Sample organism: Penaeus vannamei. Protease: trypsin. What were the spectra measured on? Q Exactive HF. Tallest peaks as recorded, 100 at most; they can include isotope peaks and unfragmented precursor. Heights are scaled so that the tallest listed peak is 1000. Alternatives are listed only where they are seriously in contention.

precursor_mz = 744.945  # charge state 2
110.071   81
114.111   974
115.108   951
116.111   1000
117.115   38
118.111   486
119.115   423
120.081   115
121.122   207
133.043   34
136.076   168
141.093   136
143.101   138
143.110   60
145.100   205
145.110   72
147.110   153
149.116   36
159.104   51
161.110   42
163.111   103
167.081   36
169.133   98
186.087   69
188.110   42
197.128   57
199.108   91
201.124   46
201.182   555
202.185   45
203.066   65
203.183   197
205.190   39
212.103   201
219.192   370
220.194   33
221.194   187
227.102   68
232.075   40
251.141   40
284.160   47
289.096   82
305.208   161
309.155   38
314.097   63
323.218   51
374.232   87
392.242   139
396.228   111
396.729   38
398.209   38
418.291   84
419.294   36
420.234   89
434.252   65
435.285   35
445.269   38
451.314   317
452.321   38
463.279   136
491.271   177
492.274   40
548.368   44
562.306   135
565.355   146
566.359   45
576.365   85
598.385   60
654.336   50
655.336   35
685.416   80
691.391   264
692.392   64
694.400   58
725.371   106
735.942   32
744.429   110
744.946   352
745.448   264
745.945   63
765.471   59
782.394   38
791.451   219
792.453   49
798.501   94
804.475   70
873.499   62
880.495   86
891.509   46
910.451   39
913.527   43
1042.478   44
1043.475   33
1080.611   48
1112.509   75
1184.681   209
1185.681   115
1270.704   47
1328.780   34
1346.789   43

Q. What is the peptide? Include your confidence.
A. [+304.2054]-SALDLSFK[+304.2054]
Chance of being right: 99%

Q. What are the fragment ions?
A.
reporter	114.111
reporter	115.108
reporter	116.111
reporter	117.115
reporter	118.111
reporter	119.115
reporter	121.122
b1	392.242
a2	435.285
b2-H2O	445.269
y1	451.314
y1 isotope	452.321
b2	463.279
a3	548.368
b3	576.365
y2	598.385
y3	685.416
b4	691.391
b4 isotope	692.392
prec-H2O++	735.942
prec++	744.946
prec++ isotope	745.448
prec++ 2nd isotope	745.945
y4	798.501
b5	804.475
b6-H2O	873.499
b6	891.509
y5	913.527
y7-NH3	1080.611